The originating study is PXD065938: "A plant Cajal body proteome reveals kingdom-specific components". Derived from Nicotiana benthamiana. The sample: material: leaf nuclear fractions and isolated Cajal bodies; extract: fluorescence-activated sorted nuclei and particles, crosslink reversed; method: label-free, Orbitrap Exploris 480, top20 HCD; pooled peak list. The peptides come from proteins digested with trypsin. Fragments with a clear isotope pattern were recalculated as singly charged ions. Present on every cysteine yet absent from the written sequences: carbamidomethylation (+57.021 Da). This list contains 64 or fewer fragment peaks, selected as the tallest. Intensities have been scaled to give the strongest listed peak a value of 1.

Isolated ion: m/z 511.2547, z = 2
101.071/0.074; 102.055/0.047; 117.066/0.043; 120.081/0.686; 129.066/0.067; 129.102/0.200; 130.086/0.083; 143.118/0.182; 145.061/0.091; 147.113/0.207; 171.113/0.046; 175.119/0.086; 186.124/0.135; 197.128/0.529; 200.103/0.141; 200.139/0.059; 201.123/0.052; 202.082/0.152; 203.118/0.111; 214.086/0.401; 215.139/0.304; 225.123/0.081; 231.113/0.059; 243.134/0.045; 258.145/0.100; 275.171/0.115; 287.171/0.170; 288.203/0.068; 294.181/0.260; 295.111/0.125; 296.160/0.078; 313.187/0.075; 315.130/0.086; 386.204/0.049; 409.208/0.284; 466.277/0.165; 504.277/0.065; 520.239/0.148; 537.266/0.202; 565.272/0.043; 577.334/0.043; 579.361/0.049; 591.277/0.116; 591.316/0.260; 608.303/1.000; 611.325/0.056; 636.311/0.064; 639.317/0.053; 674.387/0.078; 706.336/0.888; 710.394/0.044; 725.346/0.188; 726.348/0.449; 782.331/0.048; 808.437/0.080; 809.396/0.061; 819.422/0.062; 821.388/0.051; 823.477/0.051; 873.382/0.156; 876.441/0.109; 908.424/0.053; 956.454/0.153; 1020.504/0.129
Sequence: LSNAAFQDR
Reliability: highly likely
Not ruled out: nothing close
PTMs: none | Elemental formula: C43H68N14O15 | Monoisotopic mass: 1020.4989 Da | Mass error: -3.9 ppm | Matched intensity: 13% | Backbone bonds with an ion: 5 of 8 | Observed mass: 1020.495 Da | Residues whose order the peaks leave open: N3-A4, F6-D8
Fragment assignments:
175.119: y(1)
565.272: y(4)
636.311: y(5)
821.388: y(7)
908.424: y(8)
201.123: b(2)
386.204: b(4)
287.171: a(3)
101.071: Q immonium
120.081: F immonium